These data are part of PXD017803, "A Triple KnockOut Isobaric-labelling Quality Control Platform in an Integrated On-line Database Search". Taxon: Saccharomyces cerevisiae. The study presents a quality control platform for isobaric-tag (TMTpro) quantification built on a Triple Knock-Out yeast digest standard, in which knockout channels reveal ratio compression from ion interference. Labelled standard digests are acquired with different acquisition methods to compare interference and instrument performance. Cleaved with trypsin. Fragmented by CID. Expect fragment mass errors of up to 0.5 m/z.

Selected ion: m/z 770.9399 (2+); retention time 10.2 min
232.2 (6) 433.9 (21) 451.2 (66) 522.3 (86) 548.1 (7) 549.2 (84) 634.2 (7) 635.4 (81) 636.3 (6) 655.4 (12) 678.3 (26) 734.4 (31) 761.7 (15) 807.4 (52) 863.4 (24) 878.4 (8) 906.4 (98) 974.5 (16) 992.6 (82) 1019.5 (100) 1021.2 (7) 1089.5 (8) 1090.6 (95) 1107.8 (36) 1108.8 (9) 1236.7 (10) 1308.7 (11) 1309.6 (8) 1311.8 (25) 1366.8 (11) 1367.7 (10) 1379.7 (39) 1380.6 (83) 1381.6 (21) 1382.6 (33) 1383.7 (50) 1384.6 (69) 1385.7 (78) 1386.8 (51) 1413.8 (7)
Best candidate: (itraq8)-EDEEVLAK(itraq8) (confidence 0.99)
Mods: an iTRAQ 8-plex tag on the N-terminus and an iTRAQ 8-plex tag on K8 | Chemical formula: C53[13C]14H113N15[15N]2O23 | Monoisotopic mass: 1539.8606 Da | Intensity explained: 59% | Source protein: ATP-dependent RNA helicase SUB2 (SUB2, Q07478) | Species: Saccharomyces cerevisiae | Observed mass: 1539.865 Da | Order not fixed by the main ion series: E1-D2
Interpreted peaks: 451.2 = y1 | 522.3 = y2 | 549.2 = b2 | 635.4 = y3 | 636.3 = y3 13C | 678.3 = b3 | 734.4 = y4 | 761.7 = precursor-H2O²⁺ | 807.4 = b4 | 863.4 = y5 | 878.4 = a5 | 906.4 = b5 | 974.5 = y6-H2O | 992.6 = y6 | 1019.5 = b6 | 1089.5 = y7-H2O | 1090.6 = b7